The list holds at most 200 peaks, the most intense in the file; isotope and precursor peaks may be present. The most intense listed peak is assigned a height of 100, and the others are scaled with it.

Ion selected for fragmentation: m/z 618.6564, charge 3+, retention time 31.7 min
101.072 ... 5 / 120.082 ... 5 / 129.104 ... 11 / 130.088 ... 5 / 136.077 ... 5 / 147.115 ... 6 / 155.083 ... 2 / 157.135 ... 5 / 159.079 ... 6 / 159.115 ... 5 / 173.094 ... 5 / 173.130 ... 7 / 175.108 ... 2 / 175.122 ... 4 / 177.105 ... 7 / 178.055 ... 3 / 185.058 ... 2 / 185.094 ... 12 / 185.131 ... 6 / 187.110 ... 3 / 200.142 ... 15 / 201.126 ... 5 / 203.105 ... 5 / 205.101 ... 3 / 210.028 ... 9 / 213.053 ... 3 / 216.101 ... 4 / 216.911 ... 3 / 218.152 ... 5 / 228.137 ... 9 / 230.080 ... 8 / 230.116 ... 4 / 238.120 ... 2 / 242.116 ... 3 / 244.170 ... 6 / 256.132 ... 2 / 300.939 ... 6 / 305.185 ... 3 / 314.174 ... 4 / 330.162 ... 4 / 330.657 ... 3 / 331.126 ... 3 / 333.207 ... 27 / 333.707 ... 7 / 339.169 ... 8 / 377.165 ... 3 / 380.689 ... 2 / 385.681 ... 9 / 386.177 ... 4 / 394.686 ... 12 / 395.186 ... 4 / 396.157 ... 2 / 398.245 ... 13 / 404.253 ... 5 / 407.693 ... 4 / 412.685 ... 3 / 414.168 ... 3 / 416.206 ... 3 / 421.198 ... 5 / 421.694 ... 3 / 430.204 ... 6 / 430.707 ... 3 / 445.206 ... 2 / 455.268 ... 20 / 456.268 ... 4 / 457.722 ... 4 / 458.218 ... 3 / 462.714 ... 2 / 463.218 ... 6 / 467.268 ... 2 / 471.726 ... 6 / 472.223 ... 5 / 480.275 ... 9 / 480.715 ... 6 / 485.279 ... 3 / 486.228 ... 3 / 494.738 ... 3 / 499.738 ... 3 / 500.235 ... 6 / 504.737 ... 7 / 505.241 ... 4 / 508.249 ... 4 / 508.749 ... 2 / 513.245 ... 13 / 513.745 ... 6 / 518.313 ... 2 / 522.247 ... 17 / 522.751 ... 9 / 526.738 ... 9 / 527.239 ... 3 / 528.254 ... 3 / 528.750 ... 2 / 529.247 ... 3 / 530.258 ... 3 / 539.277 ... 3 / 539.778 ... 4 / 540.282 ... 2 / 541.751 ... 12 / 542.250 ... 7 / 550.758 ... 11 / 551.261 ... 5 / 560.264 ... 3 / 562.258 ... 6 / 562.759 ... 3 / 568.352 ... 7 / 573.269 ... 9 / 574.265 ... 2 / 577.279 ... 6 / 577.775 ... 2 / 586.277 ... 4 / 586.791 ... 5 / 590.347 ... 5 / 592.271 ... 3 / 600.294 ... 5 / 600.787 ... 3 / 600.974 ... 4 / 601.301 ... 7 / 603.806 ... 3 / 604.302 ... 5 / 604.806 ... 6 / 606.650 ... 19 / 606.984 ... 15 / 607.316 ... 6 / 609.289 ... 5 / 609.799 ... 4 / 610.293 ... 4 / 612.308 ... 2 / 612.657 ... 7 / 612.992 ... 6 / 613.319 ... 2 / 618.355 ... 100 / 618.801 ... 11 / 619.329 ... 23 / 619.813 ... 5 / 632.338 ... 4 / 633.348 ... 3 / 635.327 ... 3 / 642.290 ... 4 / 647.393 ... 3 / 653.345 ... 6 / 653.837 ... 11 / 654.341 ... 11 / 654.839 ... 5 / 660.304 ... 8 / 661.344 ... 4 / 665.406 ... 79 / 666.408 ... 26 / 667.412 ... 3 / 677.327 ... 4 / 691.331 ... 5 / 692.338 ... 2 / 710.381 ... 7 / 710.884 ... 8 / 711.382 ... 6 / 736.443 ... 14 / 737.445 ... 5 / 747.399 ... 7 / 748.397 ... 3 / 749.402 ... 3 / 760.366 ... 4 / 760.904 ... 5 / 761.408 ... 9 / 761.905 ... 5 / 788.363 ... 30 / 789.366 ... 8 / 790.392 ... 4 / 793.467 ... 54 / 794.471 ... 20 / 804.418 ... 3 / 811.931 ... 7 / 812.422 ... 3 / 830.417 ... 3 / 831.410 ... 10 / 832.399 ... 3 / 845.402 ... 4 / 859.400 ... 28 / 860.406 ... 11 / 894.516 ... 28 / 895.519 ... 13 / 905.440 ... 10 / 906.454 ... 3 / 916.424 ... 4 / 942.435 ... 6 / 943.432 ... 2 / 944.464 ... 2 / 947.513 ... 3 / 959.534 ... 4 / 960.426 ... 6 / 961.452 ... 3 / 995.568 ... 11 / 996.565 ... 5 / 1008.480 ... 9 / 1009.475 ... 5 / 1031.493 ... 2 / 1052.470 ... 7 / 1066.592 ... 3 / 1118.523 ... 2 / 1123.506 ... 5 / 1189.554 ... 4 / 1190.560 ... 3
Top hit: SVRDDSQATTGAPLGPGPK [99%]
Modifications: none; Theoretical neutral mass: 1852.9279 Da; Mass error: +10.5 ppm; Explained intensity: 46%; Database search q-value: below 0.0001; Neutral mass: 1852.947 Da; Residues the ladder does not order: S1-V2, R3-D5, P16-G17
Peak annotations: 101.072 (Q immonium) | 129.104 (y1-H2O) | 130.088 (y1-NH3) | 147.115 (y1) | 155.083 (internal GP) | 159.079 (internal TG) | 159.115 (a2) | 173.094 (internal AT) | 185.094 (internal TT-H2O) | 187.110 (b2) | 203.105 (internal TT) | 216.101 (internal SQ) | 228.137 (y5++) | 230.116 (internal TGA) | 244.170 (y2) | 330.657 (b6++) | 333.207 (y7++) | 333.707 (y7++ isotope) | 385.681 (b7-H2O++) | 394.686 (b7++) | 395.186 (b7++ isotope) | 398.245 (y4) | 421.198 (b8-H2O++) | 421.694 (b8-NH3++) | 430.204 (b8++) | 430.707 (b8++ isotope) | 455.268 (y5) | 456.268 (y5 isotope) | 471.726 (b9-H2O++) | 472.223 (b9-H2O++ isotope) | 522.247 (b10-H2O++) | 522.751 (b10-H2O++ isotope) | 550.758 (b11-H2O++) | 551.261 (b11-H2O++ isotope) | 568.352 (y6) | 573.269 (b5) | 586.277 (b12-H2O++) | 612.657 (prec-H2O+++) | 612.992 (prec-H2O+++ isotope) | 642.290 (b6-H2O) | 660.304 (b6) | 665.406 (y7) | 666.408 (y7 isotope) | 667.412 (y7 2nd isotope) | 736.443 (y8) | 737.445 (y8 isotope) | 760.366 (a7) | 788.363 (b7) | 789.366 (b7 isotope) | 793.467 (y9) | 794.471 (y9 isotope) | 831.410 (a8) | 859.400 (b8) | 860.406 (b8 isotope) | 894.516 (y10) | 895.519 (y10 isotope) | 942.435 (b9-H2O) | 943.432 (b9-H2O isotope) | 995.568 (y11) | 996.565 (y11 isotope) | 1118.523 (b11) | 1189.554 (b12) | 1190.560 (b12 isotope)

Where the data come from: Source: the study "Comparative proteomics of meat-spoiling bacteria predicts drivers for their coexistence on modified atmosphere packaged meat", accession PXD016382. Sample conditions: material: bacterial cells; medium: meat simulation medium; time: exponential growth phase. The digestion used trypsin. Run on Q Exactive HF-X, fragmented with HCD.